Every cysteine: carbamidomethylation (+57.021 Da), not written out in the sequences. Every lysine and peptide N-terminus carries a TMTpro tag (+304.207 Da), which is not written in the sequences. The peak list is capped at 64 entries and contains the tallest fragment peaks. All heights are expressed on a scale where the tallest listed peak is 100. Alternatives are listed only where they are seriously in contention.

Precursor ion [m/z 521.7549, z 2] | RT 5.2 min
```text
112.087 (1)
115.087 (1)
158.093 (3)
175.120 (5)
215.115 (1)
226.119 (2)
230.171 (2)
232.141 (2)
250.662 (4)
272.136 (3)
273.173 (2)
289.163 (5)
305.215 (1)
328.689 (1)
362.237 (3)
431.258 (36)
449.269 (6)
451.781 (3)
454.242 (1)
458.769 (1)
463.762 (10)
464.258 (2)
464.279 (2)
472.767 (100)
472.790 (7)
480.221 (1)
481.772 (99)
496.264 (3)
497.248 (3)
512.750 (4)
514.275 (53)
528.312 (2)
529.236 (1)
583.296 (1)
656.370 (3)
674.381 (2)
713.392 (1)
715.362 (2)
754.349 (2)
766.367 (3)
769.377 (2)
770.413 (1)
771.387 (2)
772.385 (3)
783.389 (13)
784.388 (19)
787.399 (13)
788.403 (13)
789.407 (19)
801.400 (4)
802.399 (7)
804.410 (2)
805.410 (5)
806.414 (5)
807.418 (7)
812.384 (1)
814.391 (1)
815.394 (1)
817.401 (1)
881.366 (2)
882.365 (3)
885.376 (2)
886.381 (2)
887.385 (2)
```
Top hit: GS[Phospho]PQGGR (confident)
PTMs: phosphorylation on S2; Calculated mass: 1041.4929 Da; Share of listed intensity explained: 45%; Cleavages seen: 5 of 6; Protein: F-actin-uncapping protein LRRC16A (Carmil1, Q6EDY6); Residues: 1152-1158; Taxon: Mus musculus; Residues the ladder does not order: P3-Q4
Peak assignments: prec-H3PO4 2+ at 472.77, y5 at 514.28, b2-H3PO4 at 431.26, y3 at 289.16, y1 at 175.12, prec-H2O 2+ at 512.75, y5-NH3 at 497.25, y1-NH3 at 158.09, b4-H3PO4 at 656.37, b1 at 362.24, y3-NH3 at 272.14, b4 at 754.35, y2 at 232.14, b3-H3PO4 at 528.31, int. PQ at 226.12, b5-H3PO4 at 713.39, b6-H3PO4 at 770.41, imm R-NH3 at 112.09, cleaved tag at 305.22, y6-H3PO4 at 583.30, y2-NH3 at 215.12, b2 at 529.24

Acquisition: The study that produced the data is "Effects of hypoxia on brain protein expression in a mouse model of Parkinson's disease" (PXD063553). Sample from Mus musculus. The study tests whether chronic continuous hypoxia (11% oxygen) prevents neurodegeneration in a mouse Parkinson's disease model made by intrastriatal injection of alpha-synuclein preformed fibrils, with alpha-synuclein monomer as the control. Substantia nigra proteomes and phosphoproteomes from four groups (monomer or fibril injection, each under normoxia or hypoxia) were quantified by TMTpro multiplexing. Sample conditions: strain: C57BL/6J; material: substantia nigra; extract: phosphopeptide enrichment (Fe-NTA); method: TMTpro multiplex, Orbitrap LC-MS/MS; mixed conditions: alpha-synuclein monomer or preformed fibril injection, normoxia (21% oxygen) or hypoxia (11% oxygen). Cleaved with trypsin. Spectra were acquired by HCD fragmentation.